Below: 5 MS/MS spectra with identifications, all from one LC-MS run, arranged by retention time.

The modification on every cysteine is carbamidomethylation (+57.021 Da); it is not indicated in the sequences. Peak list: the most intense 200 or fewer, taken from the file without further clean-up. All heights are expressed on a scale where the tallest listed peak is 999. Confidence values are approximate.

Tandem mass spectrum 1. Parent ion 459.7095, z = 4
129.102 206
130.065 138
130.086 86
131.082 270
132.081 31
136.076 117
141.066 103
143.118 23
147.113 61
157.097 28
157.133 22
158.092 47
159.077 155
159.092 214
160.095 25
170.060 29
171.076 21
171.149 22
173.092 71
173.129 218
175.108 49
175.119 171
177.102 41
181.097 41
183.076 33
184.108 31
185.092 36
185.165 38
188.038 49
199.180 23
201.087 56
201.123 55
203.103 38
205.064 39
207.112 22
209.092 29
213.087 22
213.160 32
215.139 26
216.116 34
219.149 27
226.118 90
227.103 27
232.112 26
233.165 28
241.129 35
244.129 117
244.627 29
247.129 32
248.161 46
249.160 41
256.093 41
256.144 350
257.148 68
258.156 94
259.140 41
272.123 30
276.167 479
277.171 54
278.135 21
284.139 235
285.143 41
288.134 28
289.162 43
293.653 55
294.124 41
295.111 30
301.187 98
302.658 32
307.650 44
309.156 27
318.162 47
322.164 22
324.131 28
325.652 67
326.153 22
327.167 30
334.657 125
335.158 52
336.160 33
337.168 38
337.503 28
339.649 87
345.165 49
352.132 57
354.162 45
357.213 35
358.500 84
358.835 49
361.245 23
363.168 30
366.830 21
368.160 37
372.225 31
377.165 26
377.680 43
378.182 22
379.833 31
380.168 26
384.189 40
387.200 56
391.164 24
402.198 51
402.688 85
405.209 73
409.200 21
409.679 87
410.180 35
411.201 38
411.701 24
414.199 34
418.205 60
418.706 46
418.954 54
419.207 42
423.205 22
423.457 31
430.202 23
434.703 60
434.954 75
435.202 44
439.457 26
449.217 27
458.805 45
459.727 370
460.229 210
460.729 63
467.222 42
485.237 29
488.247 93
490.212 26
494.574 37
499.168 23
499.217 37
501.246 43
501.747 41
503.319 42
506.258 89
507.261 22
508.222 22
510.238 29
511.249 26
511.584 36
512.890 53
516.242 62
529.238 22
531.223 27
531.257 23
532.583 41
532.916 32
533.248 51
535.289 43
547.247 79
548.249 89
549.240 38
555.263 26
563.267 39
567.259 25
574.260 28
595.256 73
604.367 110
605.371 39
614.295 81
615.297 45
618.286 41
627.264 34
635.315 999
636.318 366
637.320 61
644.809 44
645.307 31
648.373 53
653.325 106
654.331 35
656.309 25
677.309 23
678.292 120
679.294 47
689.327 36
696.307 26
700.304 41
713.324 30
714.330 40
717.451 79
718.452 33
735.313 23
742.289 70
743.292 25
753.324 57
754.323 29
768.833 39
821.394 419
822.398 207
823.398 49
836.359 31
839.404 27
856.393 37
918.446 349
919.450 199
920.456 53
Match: GTDKM[+15.9949]FGM[+15.9949]PWFTETR
Confidence: 0.99
Matched intensity: 51%; Cleavages seen: 11 of 14; Species: Acetivibrio thermocellus
What each peak is: y1+ at 175.119, y2+ at 276.167, y3+ at 405.209, y4+ at 506.258, y5+ at 653.325, y5++ at 327.167, y6+ at 839.404, b2+ at 159.077, b4+ at 402.198, b5+ at 549.240, b6+ at 696.307, b7+ at 753.324, b7++ at 377.165, y1-NH3+ at 158.092, y2-H2O+ at 258.156, y2-NH3+ at 259.140, y3-H2O+ at 387.200, y4-H2O+ at 488.247, y4-H2O++ at 244.627, y5-H2O+ at 635.315, y5-H2O++ at 318.162, y6-H2O+ at 821.394, y6-H2O++ at 411.201, y7-H2O+ at 918.446, y8-H2O++ at 533.248, b2-H2O+ at 141.066, b3-H2O+ at 256.093, b4-H2O+ at 384.189, b5-CH4SO+ at 485.237, b5-H2O+ at 531.223, b6-H2O+ at 678.292, b6-H2O++ at 339.649, b7-CH4SO+ at 689.327, b7-H2O+ at 735.313, b7-H2O++ at 368.160, b8-CH4SO+ at 836.359, a2+ at 131.082, int GM[+15.9949] at 205.064, int DK at 244.129, int PW-CO at 256.144, int PW at 284.139, int M[+15.9949]F at 295.111, int M[+15.9949]FG at 352.132, int DKM[+15.9949] at 391.164, int KM[+15.9949]F at 423.205, int WFT at 435.202, int M[+15.9949]FGM[+15.9949] at 499.168, imm(W) at 159.092, imm(W) iso1 at 160.095, int PW-CO iso1 at 257.148, y2+ iso1 at 277.171, int PW iso1 at 285.143, y6-H2O++ iso1 at 411.701, y4+ iso1 at 507.261, y5-H2O+ iso1 at 636.318, y5-H2O+ iso2 at 637.320, y5+ iso1 at 654.331, b6-H2O+ iso1 at 679.294, b7+ iso1 at 754.323, y6-H2O+ iso1 at 822.398, y6-H2O+ iso2 at 823.398, y7-H2O+ iso1 at 919.450, y7-H2O+ iso2 at 920.456

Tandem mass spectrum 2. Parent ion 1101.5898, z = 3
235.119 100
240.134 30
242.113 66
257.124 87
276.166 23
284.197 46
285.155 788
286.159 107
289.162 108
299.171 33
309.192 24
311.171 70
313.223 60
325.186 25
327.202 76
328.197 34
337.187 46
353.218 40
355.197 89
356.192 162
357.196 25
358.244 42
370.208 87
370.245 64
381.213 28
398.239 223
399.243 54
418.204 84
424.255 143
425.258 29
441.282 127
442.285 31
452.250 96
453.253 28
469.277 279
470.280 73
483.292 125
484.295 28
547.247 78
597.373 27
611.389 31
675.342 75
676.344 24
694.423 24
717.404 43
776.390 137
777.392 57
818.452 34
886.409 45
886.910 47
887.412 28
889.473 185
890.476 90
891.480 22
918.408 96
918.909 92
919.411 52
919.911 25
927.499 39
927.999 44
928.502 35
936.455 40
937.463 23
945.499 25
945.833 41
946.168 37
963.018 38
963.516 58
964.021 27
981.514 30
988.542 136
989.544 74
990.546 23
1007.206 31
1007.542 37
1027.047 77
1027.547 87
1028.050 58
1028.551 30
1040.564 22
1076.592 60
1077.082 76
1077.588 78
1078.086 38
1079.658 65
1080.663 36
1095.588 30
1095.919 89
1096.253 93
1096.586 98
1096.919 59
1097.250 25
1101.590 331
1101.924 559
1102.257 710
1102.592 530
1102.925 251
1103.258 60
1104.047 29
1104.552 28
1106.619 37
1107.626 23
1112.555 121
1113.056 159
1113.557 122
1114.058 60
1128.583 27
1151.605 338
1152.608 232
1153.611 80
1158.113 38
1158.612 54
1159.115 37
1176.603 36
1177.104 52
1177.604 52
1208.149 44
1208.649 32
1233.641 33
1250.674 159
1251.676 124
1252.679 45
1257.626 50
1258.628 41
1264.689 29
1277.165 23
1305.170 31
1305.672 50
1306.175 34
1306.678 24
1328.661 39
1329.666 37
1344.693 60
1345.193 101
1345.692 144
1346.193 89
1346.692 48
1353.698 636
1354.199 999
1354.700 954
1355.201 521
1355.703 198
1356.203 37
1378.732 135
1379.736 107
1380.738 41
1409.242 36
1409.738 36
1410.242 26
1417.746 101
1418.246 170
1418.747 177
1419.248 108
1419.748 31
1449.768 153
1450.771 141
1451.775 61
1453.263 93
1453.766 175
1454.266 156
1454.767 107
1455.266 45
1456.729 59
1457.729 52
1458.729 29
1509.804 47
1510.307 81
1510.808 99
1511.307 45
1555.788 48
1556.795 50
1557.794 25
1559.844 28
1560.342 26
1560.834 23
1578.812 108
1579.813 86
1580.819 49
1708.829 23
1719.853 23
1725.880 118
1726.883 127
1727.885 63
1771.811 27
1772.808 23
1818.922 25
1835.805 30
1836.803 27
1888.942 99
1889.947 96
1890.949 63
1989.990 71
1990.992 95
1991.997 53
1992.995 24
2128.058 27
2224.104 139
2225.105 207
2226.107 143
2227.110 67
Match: GQVLAKPGSIKPHTYFEAQVYVLTKEEGGR
Confidence: 0.99
Matched intensity: 82%; Cleavages seen: 22 of 29; Species: Acetivibrio thermocellus
What each peak is: y3+ at 289.162, y4+ at 418.204, y5+ at 547.247, y6+ at 675.342, y7+ at 776.390, y8+ at 889.473, y9+ at 988.542, y10+ at 1151.605, y11+ at 1250.674, y12+ at 1378.732, y13+ at 1449.768, y14+ at 1578.812, y15+ at 1725.880, y16+ at 1888.942, y17+ at 1989.990, y19+ at 2224.104, y19++ at 1112.555, y20++ at 1176.603, y23++ at 1305.170, y24++ at 1353.698, y25++ at 1417.746, y26++ at 1453.263, y27++ at 1509.804, b3+ at 285.155, b4+ at 398.239, b5+ at 469.277, b6+ at 597.373, b7+ at 694.423, b11+ at 1079.658, b17++ at 927.499, b18++ at 963.018, b19++ at 1027.047, b21++ at 1158.113, y11-NH3+ at 1233.641, y16-NH3++ at 936.455, y19-NH3++ at 1104.047, y24-H2O++ at 1344.693, y25-NH3++ at 1409.242, b4-NH3+ at 381.213, b5-NH3+ at 452.250, a4+ at 370.245, a5+ at 441.282, precursor-H2O+++ at 1095.588, precursor-NH3+++ at 1095.919, precursor+++ at 1101.590, int PH at 235.119, int PGS at 242.113, int VLA at 284.197, int AQV at 299.171, int LAK at 313.223, int PGSI at 355.197, int KPGS at 370.208, int PGSIK at 483.292, b3+ iso1 at 286.159, b4+ iso1 at 399.243, a5+ iso1 at 442.285, b5-NH3+ iso1 at 453.253, b5+ iso1 at 470.280, int PGSIK iso1 at 484.295, y6+ iso1 at 676.344, y7+ iso1 at 777.392, y8+ iso1 at 890.476, y8+ iso2 at 891.480, b17++ iso1 at 927.999, b17++ iso2 at 928.502, b18++ iso1 at 963.516, b18++ iso2 at 964.021, y9+ iso1 at 989.544, y9+ iso2 at 990.546, b19++ iso1 at 1027.547, b19++ iso2 at 1028.050, b19++ iso3 at 1028.551, b11+ iso1 at 1080.663, precursor-NH3+++ iso1 at 1096.253, precursor-NH3+++ iso2 at 1096.586, precursor-NH3+++ iso3 at 1096.919, precursor+++ iso1 at 1101.924, precursor+++ iso2 at 1102.257, precursor+++ iso3 at 1102.592, y19-NH3++ iso1 at 1104.552, y19++ iso1 at 1113.056, y19++ iso2 at 1113.557, y19++ iso3 at 1114.058, y10+ iso1 at 1152.608, y10+ iso2 at 1153.611, b21++ iso1 at 1158.612, b21++ iso2 at 1159.115, y20++ iso1 at 1177.104, y20++ iso2 at 1177.604, y11+ iso1 at 1251.676, y11+ iso2 at 1252.679, y23++ iso1 at 1305.672, y23++ iso2 at 1306.175, y23++ iso3 at 1306.678, y24-H2O++ iso1 at 1345.193, y24-H2O++ iso2 at 1345.692, y24-H2O++ iso3 at 1346.193, y24++ iso1 at 1354.199, y24++ iso2 at 1354.700, y24++ iso3 at 1355.201, y12+ iso1 at 1379.736, y12+ iso2 at 1380.738, y25-NH3++ iso1 at 1409.738, y25-NH3++ iso2 at 1410.242, y25++ iso1 at 1418.246, y25++ iso2 at 1418.747, y25++ iso3 at 1419.248, y13+ iso1 at 1450.771, y13+ iso2 at 1451.775, y26++ iso1 at 1453.766, y26++ iso2 at 1454.266, y26++ iso3 at 1454.767, y27++ iso1 at 1510.307, y27++ iso2 at 1510.808, y27++ iso3 at 1511.307, y14+ iso1 at 1579.813, y14+ iso2 at 1580.819, y15+ iso1 at 1726.883, y15+ iso2 at 1727.885, y16+ iso1 at 1889.947, y16+ iso2 at 1890.949, y17+ iso1 at 1990.992, y17+ iso2 at 1991.997, y17+ iso3 at 1992.995, y19+ iso1 at 2225.105, y19+ iso2 at 2226.107, y19+ iso3 at 2227.110

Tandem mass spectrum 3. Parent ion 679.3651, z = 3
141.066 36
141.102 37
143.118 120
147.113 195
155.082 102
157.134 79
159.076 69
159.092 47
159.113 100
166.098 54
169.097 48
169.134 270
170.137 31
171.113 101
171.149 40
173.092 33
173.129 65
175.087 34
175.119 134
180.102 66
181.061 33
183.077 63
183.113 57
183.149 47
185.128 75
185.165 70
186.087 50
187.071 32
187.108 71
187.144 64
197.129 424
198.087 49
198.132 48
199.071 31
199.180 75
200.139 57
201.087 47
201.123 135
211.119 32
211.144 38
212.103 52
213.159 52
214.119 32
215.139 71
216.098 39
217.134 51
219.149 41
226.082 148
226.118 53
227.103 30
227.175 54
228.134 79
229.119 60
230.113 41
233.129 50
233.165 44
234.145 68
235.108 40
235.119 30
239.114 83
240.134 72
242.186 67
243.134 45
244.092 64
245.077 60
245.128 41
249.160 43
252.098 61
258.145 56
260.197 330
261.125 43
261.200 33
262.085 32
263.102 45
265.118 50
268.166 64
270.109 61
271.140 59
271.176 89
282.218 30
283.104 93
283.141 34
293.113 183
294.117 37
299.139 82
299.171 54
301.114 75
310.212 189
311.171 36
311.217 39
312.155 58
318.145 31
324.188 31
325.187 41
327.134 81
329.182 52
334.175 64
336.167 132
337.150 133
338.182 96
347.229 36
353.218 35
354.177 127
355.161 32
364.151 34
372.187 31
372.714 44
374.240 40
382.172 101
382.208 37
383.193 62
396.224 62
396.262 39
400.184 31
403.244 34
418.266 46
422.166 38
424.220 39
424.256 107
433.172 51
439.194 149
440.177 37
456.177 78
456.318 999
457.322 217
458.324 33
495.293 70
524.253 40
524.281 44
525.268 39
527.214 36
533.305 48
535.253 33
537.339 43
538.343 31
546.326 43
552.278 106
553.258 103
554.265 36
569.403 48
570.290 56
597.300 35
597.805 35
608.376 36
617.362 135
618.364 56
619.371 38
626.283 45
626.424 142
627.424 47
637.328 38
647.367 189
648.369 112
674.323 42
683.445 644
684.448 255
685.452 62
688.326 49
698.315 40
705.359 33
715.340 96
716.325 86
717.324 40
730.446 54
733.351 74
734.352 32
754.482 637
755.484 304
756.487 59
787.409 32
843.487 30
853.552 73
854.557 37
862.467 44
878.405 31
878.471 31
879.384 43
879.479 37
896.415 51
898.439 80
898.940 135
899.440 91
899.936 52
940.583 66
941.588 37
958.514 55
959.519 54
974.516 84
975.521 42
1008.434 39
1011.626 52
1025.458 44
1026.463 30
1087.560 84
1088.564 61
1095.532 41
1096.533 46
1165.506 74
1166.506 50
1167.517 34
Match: ENGVGLYYEASVAGGIPVIK
Confidence: 0.99
Matched intensity: 60%; Cleavages seen: 16 of 19; Species: Acetivibrio thermocellus
What each peak is: y1+ at 147.113, y2+ at 260.197, y4+ at 456.318, y5+ at 569.403, y6+ at 626.424, y7+ at 683.445, y8+ at 754.482, y9+ at 853.552, y10+ at 940.583, y11+ at 1011.626, b2+ at 244.092, b3+ at 301.114, b4+ at 400.184, b6+ at 570.290, b7+ at 733.351, b8+ at 896.415, b9+ at 1025.458, y2-H2O+ at 242.186, b2-H2O+ at 226.082, b3-H2O+ at 283.104, b4-H2O+ at 382.172, b5-H2O+ at 439.194, b5-NH3+ at 440.177, b6-H2O+ at 552.278, b6-NH3+ at 553.258, b7-H2O+ at 715.340, b7-NH3+ at 716.325, b8-H2O+ at 878.405, b8-NH3+ at 879.384, b9-NH3+ at 1008.434, b11-H2O+ at 1165.506, a2+ at 216.098, a4+ at 372.187, a7+ at 705.359, int AS-H2O at 141.066, int GL-CO at 143.118, int AS at 159.076, int SV-CO at 159.113, int SV-H2O at 169.097, int PV-CO at 169.134, int GL at 171.113, int EA-CO at 173.092, int EA-H2O at 183.077, int IP-CO at 183.149, int VI-CO at 185.165, int AGG at 186.087, int SV at 187.108, int PV at 197.129, int EA at 201.087, int IP at 211.144, int VI at 213.159, int GVG at 214.119, int VAG at 228.134, int ASV-H2O at 240.134, int ASV at 258.145, int YE-CO at 265.118, int GIP at 268.166, int NGV at 271.140, int YE at 293.113, int YY-CO at 299.139, int AGGI at 299.171, int IPV at 310.212, int GGIP at 325.187, int YY at 327.134, int ASVA at 329.182, int GLY at 334.175, int YEA at 364.151, int YYE at 456.177, int YYEA at 527.214, int PV-CO iso1 at 170.137, int PV iso1 at 198.132, y2+ iso1 at 261.200, int YE iso1 at 294.117, int IPV iso1 at 311.217, y4+ iso1 at 457.322, y4+ iso2 at 458.324, b6-NH3+ iso1 at 554.265, y6+ iso1 at 627.424, y7+ iso1 at 684.448, y7+ iso2 at 685.452, b7-NH3+ iso1 at 717.324, b7+ iso1 at 734.352, y8+ iso1 at 755.484, y8+ iso2 at 756.487, y9+ iso1 at 854.557, y10+ iso1 at 941.588, b9+ iso1 at 1026.463, b11-H2O+ iso1 at 1166.506, b11-H2O+ iso2 at 1167.517

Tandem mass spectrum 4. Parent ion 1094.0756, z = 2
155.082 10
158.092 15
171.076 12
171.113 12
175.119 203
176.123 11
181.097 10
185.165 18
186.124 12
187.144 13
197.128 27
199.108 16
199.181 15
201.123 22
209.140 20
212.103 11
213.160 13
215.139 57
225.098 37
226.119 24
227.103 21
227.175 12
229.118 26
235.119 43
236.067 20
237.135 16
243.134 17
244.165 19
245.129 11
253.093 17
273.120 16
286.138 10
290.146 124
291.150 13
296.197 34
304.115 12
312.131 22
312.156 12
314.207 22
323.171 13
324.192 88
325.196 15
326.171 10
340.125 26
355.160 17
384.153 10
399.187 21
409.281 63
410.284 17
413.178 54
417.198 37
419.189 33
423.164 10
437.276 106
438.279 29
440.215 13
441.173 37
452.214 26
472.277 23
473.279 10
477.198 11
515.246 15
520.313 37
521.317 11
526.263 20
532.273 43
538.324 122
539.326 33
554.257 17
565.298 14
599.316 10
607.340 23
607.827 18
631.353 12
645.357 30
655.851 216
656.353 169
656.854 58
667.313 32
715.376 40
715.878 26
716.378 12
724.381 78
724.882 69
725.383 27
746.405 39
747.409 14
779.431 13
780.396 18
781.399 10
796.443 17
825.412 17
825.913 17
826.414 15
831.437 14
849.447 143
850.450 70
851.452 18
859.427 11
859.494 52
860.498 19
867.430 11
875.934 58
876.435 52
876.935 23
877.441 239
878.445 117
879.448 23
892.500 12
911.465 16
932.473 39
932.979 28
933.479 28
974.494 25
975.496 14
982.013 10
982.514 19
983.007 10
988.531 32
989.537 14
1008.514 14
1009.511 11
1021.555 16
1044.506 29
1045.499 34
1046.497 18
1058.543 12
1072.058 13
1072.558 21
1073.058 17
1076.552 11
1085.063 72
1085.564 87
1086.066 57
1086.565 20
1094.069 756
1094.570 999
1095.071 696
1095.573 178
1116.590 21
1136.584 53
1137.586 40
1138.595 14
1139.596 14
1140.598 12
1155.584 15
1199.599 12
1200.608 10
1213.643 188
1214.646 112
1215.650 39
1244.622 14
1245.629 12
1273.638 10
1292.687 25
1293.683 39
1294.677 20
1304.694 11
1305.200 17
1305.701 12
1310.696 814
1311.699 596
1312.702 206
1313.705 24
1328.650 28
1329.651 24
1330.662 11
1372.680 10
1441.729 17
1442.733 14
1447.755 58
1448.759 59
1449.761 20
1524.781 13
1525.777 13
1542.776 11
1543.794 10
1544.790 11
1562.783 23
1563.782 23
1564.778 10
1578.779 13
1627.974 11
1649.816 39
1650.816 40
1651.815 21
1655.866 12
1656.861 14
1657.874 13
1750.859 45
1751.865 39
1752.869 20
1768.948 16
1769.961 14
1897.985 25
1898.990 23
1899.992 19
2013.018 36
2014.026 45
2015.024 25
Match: [-17.0265]-QIVITSDHPPQELTLLEDR
Confidence: 0.99
Matched intensity: 89%; Cleavages seen: 17 of 18; Species: Coprothermobacter proteolyticus
What each peak is: y1+ at 175.119, y2+ at 290.146, y3+ at 419.189, y4+ at 532.273, y5+ at 645.357, y6+ at 746.405, y7+ at 859.494, y8+ at 988.531, y9+ at 1116.590, y10+ at 1213.643, y11+ at 1310.696, y11++ at 655.851, y12+ at 1447.755, y12++ at 724.381, y13+ at 1562.783, y14+ at 1649.816, y14++ at 825.412, y15+ at 1750.859, y15++ at 875.934, y16++ at 932.473, y17++ at 982.013, b3+ at 324.192, b4+ at 437.276, b5+ at 538.324, b8+ at 877.441, b9+ at 974.494, b11+ at 1199.599, b12+ at 1328.650, b13+ at 1441.729, b14+ at 1542.776, b15+ at 1655.866, b16+ at 1768.948, b17+ at 1897.985, b18+ at 2013.018, y1-NH3+ at 158.092, y2-NH3+ at 273.120, y4-NH3+ at 515.246, y11-H2O+ at 1292.687, y12-H2O++ at 715.376, b5-H2O+ at 520.313, b6-H2O+ at 607.340, b8-H2O+ at 859.427, b14-H2O+ at 1524.781, a2+ at 197.128, a3+ at 296.197, a4+ at 409.281, a8+ at 849.447, precursor-H2O++ at 1085.063, precursor++ at 1094.069, int IV-CO at 185.165, int IT-CO at 187.144, int LL-CO at 199.181, int IV at 213.160, int IT at 215.139, int DH-CO at 225.098, int PQ at 226.119, int LL at 227.175, int HP at 235.119, int EL at 243.134, int DH at 253.093, int TSD at 304.115, int VIT at 314.207, int PPQ at 323.171, int SDH at 340.125, int PQE at 355.160, int ITSD at 417.198, int TSDH at 441.173, int PPQE at 452.214, int PPQEL at 565.298, y1+ iso1 at 176.123, y2+ iso1 at 291.150, b3+ iso1 at 325.196, a4+ iso1 at 410.284, b4+ iso1 at 438.279, b5-H2O+ iso1 at 521.317, b5+ iso1 at 539.326, y11++ iso1 at 656.353, y11++ iso2 at 656.854, y12-H2O++ iso1 at 715.878, y12-H2O++ iso2 at 716.378, y12++ iso1 at 724.882, y12++ iso2 at 725.383, y6+ iso1 at 747.409, y14++ iso1 at 825.913, y14++ iso2 at 826.414, a8+ iso1 at 850.450, a8+ iso2 at 851.452, y7+ iso1 at 860.498, y15++ iso1 at 876.435, y15++ iso2 at 876.935, b8+ iso1 at 878.445, b8+ iso2 at 879.448, y16++ iso1 at 932.979, y16++ iso2 at 933.479, b9+ iso1 at 975.496, y17++ iso1 at 982.514, y17++ iso2 at 983.007, y8+ iso1 at 989.537, precursor-H2O++ iso1 at 1085.564, precursor-H2O++ iso2 at 1086.066, precursor-H2O++ iso3 at 1086.565, precursor++ iso1 at 1094.570, precursor++ iso2 at 1095.071, precursor++ iso3 at 1095.573, b11+ iso1 at 1200.608, y10+ iso1 at 1214.646, y10+ iso2 at 1215.650, y11-H2O+ iso1 at 1293.683, y11-H2O+ iso2 at 1294.677, y11+ iso1 at 1311.699, y11+ iso2 at 1312.702, y11+ iso3 at 1313.705, b12+ iso1 at 1329.651, b12+ iso2 at 1330.662, b13+ iso1 at 1442.733, y12+ iso1 at 1448.759, y12+ iso2 at 1449.761, b14-H2O+ iso1 at 1525.777, y13+ iso1 at 1563.782, y13+ iso2 at 1564.778, y14+ iso1 at 1650.816, y14+ iso2 at 1651.815, b15+ iso1 at 1656.861, b15+ iso2 at 1657.874, y15+ iso1 at 1751.865, y15+ iso2 at 1752.869, b16+ iso1 at 1769.961, b17+ iso1 at 1898.990, b17+ iso2 at 1899.992, b18+ iso1 at 2014.026, b18+ iso2 at 2015.024

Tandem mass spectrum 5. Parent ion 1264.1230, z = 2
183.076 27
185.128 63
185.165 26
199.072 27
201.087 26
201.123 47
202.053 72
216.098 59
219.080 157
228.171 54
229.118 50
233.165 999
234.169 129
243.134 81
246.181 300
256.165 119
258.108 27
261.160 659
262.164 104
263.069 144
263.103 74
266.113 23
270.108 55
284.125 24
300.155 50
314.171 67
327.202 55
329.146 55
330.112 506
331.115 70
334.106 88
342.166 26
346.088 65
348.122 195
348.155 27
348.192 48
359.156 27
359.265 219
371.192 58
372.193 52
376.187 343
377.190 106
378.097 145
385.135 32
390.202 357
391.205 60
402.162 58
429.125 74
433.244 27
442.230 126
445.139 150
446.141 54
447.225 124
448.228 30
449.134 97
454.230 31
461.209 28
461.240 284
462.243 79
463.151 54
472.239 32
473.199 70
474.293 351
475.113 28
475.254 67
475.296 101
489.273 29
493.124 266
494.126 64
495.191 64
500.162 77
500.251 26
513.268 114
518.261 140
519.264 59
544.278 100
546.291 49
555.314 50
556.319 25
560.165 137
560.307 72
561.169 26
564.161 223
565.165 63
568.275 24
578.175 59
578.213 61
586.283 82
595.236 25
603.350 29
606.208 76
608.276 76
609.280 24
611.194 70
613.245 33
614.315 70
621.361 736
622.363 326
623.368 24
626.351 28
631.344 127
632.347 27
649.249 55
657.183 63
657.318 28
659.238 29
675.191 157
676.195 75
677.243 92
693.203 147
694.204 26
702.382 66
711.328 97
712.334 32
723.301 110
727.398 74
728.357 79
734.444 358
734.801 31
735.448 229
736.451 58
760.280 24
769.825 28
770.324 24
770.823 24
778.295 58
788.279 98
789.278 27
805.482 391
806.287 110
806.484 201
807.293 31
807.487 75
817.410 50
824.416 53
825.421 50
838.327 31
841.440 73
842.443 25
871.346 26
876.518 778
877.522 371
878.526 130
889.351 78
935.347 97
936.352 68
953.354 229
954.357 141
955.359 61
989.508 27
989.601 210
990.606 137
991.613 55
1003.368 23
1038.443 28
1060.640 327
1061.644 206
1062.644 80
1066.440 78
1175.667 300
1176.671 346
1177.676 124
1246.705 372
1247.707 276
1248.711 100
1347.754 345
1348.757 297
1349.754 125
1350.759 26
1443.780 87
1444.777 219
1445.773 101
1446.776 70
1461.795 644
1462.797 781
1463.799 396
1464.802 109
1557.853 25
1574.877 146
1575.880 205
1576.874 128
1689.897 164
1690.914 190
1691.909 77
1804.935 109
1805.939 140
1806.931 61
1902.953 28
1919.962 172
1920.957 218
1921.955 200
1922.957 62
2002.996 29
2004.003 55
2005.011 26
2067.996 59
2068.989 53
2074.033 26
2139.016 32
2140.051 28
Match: FIEAM[+15.9949]DDDINTADAIAAIFDIVK
Confidence: 0.99
Matched intensity: 80%; Cleavages seen: 20 of 22; Species: Acetivibrio thermocellus
What each peak is: y2+ at 246.181, y3+ at 359.265, y4+ at 474.293, y5+ at 621.361, y6+ at 734.444, y7+ at 805.482, y8+ at 876.518, y9+ at 989.601, y10+ at 1060.640, y11+ at 1175.667, y12+ at 1246.705, y13+ at 1347.754, y14+ at 1461.795, y15+ at 1574.877, y16+ at 1689.897, y17+ at 1804.935, y18+ at 1919.962, b2+ at 261.160, b3+ at 390.202, b4+ at 461.240, b5+ at 608.276, b6+ at 723.301, b7+ at 838.327, b8+ at 953.354, b9+ at 1066.440, y2-H2O+ at 228.171, y5-H2O+ at 603.350, y14-H2O+ at 1443.780, y14-NH3+ at 1444.777, y15-NH3+ at 1557.853, y19-CH4SO+ at 2002.996, y20-CH4SO+ at 2074.033, b5-CH4SO+ at 544.278, b8-CH4SO+ at 889.351, b8-H2O+ at 935.347, a2+ at 233.165, a4+ at 433.244, a9+ at 1038.443, int EA-H2O at 183.076, int AI at 185.128, int EA at 201.087, int DI-CO at 201.123, int NT at 216.098, int AM[+15.9949] at 219.080, int DI at 229.118, int IE at 243.134, int AIA at 256.165, int ADA at 258.108, int M[+15.9949]D at 263.069, int FD at 263.103, int DAI at 300.155, int IEA at 314.171, int AIAA at 327.202, int EAM[+15.9949]-H2O at 330.112, int AM[+15.9949]D at 334.106, int DDD at 346.088, int EAM[+15.9949] at 348.122, int TADA at 359.156, int ADAI at 371.192, int IFD at 376.187, int M[+15.9949]DD at 378.097, int NTAD at 402.162, int AIFD at 447.225, int AM[+15.9949]DD at 449.134, int IEAM[+15.9949] at 461.209, int EAM[+15.9949]D at 463.151, int FDIV at 475.254, int IFDI at 489.273, int M[+15.9949]DDD at 493.124, a2+ iso1 at 234.169, b2+ iso1 at 262.164, int EAM[+15.9949]-H2O iso1 at 331.115, int IFD iso1 at 377.190, b3+ iso1 at 391.205, int AIFD iso1 at 448.228, b4+ iso1 at 462.243, y4+ iso1 at 475.296, int M[+15.9949]DDD iso1 at 494.126, b5+ iso1 at 609.280, y5+ iso1 at 622.363, y5+ iso2 at 623.368, y6+ iso1 at 735.448, y6+ iso2 at 736.451, y7+ iso1 at 806.484, y7+ iso2 at 807.487, y8+ iso1 at 877.522, y8+ iso2 at 878.526, b8-H2O+ iso1 at 936.352, b8+ iso1 at 954.357, b8+ iso2 at 955.359, y9+ iso1 at 990.606, y9+ iso2 at 991.613, y10+ iso1 at 1061.644, y10+ iso2 at 1062.644, y11+ iso1 at 1176.671, y11+ iso2 at 1177.676, y12+ iso1 at 1247.707, y12+ iso2 at 1248.711, y13+ iso1 at 1348.757, y13+ iso2 at 1349.754, y13+ iso3 at 1350.759, y14-NH3+ iso1 at 1445.773, y14-NH3+ iso2 at 1446.776, y14+ iso1 at 1462.797, y14+ iso2 at 1463.799, y14+ iso3 at 1464.802, y15+ iso1 at 1575.880, y15+ iso2 at 1576.874, y16+ iso1 at 1690.914, y16+ iso2 at 1691.909, y17+ iso1 at 1805.939, y17+ iso2 at 1806.931, y18+ iso1 at 1920.957, y18+ iso2 at 1921.955, y18+ iso3 at 1922.957, y19-CH4SO+ iso1 at 2004.003, y19-CH4SO+ iso2 at 2005.011

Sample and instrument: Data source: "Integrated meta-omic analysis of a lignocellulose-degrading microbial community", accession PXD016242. Experimental condition: organism: SEM1b microbial consortium (Ruminiclostridium thermocellum, Coprothermobacter proteolyticus, Methanothermobacter thermautotrophicus and others); material: cells from culture; medium: spruce cellulose medium; time: 23 h. The sample was digested using trypsin. Acquired on Q Exactive with HCD.